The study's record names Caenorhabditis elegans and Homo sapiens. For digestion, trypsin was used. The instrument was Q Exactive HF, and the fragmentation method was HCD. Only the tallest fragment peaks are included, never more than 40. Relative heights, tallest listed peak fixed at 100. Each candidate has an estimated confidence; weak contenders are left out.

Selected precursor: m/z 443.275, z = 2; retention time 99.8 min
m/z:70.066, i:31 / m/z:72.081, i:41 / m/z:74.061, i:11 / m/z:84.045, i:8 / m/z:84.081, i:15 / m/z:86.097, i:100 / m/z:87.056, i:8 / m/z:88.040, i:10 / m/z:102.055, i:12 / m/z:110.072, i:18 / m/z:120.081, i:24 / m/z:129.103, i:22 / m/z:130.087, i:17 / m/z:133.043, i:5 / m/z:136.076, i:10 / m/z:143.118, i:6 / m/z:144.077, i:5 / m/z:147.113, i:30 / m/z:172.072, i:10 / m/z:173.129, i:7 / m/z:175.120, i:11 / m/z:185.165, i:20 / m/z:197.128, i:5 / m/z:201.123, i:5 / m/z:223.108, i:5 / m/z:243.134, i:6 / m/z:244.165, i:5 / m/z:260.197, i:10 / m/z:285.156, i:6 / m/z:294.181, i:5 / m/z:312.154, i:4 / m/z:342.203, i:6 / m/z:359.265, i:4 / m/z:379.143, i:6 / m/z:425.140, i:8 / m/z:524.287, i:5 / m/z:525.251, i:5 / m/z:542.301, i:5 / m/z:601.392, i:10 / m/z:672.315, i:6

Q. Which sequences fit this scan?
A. NGLLEVIK, 0.95

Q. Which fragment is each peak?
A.
imm V: 72.08
imm E-H2O: 84.05
imm K-NH3: 84.08
imm L/I: 86.10
a1: 87.06
imm E: 102.06
y1-H2O: 129.10
y1-NH3: 130.09
a2: 144.08
y1: 147.11
b2: 172.07
int. LE: 243.13
y2: 260.20
b3: 285.16
int. LEV: 342.20
y3: 359.27
y5: 601.39

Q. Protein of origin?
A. glucuronosyltransferase (ugt-28, P91038, Caenorhabditis elegans), residues 323 to 330.

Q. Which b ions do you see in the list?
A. b2 and b3.